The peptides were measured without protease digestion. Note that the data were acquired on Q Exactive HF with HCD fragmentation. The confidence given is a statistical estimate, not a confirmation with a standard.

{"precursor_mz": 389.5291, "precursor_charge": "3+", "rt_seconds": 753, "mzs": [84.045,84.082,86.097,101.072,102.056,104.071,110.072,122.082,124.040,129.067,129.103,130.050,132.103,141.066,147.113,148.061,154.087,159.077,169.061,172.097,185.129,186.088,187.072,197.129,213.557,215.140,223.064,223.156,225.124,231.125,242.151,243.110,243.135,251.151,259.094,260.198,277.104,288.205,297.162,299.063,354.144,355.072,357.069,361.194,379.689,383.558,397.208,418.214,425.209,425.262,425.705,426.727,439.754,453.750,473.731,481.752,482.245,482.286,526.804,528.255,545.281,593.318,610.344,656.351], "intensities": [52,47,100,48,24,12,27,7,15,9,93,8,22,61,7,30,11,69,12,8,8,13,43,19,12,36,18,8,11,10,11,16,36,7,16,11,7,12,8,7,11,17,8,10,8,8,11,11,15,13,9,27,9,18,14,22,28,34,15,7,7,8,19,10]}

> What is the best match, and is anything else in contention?
GEQGGQQGHRL
Estimated confidence: 0.99
Other contenders: none

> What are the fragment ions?
* 86.097 = L/I immonium
* 159.077 = a2
* 84.045 = E-H2O immonium
* 101.072 = Q immonium
* 187.072 = b2
* 482.286 = y4
* 482.245 = y9-NH3++
* 426.727 = y8++
* 110.072 = H immonium
* 102.056 = E immonium
* 132.103 = y1
* 610.344 = y5
* 243.110 = int(QGG)
* 425.262 = y3
* 169.061 = b2-H2O
* 288.205 = y2
* 418.214 = y8-NH3++
* 354.144 = b4-H2O
* 361.194 = y6-NH3++
* 593.318 = y5-NH3
* 297.162 = y5-NH3++

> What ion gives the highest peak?
It is L/I immonium at m/z 86.097: the immonium ion of leucine or isoleucine.

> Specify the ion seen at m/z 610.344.
The peak at m/z 610.344 is y5: the last 5 residues (QGHRL), charge 1+.

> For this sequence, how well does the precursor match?
m/z calculated: 389.5269. Resulting error: +5.7 ppm.

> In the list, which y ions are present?
y1, y2, y3, y4, y5 and y8.